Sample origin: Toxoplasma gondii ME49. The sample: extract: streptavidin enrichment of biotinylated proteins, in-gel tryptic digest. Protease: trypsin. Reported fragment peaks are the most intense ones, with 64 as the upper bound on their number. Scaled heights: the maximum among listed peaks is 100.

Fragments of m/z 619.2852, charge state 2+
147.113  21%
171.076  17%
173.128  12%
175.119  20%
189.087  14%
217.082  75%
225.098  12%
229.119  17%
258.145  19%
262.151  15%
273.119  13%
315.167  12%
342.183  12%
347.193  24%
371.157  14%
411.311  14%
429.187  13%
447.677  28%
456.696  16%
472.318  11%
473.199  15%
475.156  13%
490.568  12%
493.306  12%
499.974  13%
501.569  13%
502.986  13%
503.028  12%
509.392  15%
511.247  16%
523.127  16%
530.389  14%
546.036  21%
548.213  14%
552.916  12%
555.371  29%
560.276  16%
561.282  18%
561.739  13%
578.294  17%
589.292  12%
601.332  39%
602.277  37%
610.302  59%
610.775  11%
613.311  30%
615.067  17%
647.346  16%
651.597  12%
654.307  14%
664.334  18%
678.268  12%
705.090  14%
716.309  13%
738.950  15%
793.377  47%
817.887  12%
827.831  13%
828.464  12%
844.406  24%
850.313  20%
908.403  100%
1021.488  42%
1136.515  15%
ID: TDIDEEM(+15.99)IQK
Confidence: 99%
Other candidates: none
Modified residues: oxidation on M7 | Chemical formula: C50H84N12O22S | Precursor error: +1.2 ppm | Explained intensity: 33% | Cleavages seen: 7 of 9 | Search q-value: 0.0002 | Protein match: MA3 domain-containing protein (TGME49_286750, A0A125YUI4) | Position in protein: 466-475 | Precursor neutral mass: 1236.556 Da
Interpreted peaks:
147.113  21% [y_1]
171.076  17% [n/a]
173.128  12% [n/a]
175.119  20% [n/a]
189.087  14% [a_2]
217.082  75% [b_2]
225.098  12% [n/a]
229.119  17% [n/a]
258.145  19% [y_2-NH3]
262.151  15% [n/a]
273.119  13% [n/a]
315.167  12% [n/a]
342.183  12% [n/a]
347.193  24% [n/a]
371.157  14% [n/a]
411.311  14% [n/a]
429.187  13% [n/a]
447.677  28% [n/a]
456.696  16% [n/a]
472.318  11% [n/a]
473.199  15% [n/a]
475.156  13% [n/a]
490.568  12% [n/a]
493.306  12% [n/a]
499.974  13% [n/a]
501.569  13% [n/a]
502.986  13% [n/a]
503.028  12% [n/a]
509.392  15% [n/a]
511.247  16% [y_8(2+)]
523.127  16% [n/a]
530.389  14% [n/a]
546.036  21% [n/a]
548.213  14% [n/a]
552.916  12% [n/a]
555.371  29% [n/a]
560.276  16% [n/a]
561.282  18% [n/a]
561.739  13% [n/a]
578.294  17% [n/a]
589.292  12% [n/a]
601.332  39% [n/a]
602.277  37% [n/a]
610.302  59% [n/a]
610.775  11% [parent-NH3(2+)]
613.311  30% [n/a]
615.067  17% [n/a]
647.346  16% [n/a]
651.597  12% [n/a]
654.307  14% [n/a]
664.334  18% [y_5]
678.268  12% [n/a]
705.090  14% [n/a]
716.309  13% [n/a]
738.950  15% [n/a]
793.377  47% [y_6]
817.887  12% [n/a]
827.831  13% [n/a]
828.464  12% [n/a]
844.406  24% [y_7-CH4SO]
850.313  20% [b_7]
908.403  100% [y_7]
1021.488  42% [y_8]
1136.515  15% [y_9]